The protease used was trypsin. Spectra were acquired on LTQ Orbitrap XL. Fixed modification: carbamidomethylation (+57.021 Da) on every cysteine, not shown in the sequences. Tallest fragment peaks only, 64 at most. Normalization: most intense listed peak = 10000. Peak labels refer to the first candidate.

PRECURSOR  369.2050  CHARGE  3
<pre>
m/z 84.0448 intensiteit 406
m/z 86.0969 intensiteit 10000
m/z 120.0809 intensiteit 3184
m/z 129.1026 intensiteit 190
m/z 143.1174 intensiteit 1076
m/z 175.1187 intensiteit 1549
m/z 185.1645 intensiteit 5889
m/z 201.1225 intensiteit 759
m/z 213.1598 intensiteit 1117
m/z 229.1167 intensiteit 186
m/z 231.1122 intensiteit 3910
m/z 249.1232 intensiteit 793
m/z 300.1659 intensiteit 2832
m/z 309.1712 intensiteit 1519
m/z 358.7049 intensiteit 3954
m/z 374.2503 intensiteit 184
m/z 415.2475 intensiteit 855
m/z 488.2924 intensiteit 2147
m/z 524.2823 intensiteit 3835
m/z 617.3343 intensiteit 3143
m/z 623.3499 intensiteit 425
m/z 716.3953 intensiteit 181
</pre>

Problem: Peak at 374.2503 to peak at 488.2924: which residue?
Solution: The gap is 114.0421, which matches asparagine (N), residue mass 114.0429.

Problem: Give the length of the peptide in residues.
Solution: Residue count: 9.

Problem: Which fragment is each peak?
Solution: y(1) +R 175.1187 | y(3) +AK 374.2503 | y(4) +N 488.2924 | y(5) +E 617.3343 | y(5)²⁺ 309.1712 | y(6)²⁺ +V 358.7049 | y(7)²⁺ +L 415.2475 | y(5)-H2O²⁺ 300.1659 | a(2) 249.1232 | LV-CO internal 185.1645 | VE-CO internal 201.1225 | LV internal 213.1598 | VE internal 229.1167 | Imm-E-H2O 84.0448 | Imm-L/I 86.0969 | Imm-F 120.0809

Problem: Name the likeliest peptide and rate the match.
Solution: EFLVENAKR (confidence 0.99)

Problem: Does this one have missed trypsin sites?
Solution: The enzyme failed to cut after K8, giving a count of 1.

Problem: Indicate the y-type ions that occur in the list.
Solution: y1, y3, y4, y5, y6 and y7.

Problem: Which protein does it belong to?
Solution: Peptidyl-prolyl cis-trans isomerase (fklB-I, Q88Q14), residues 86 to 94.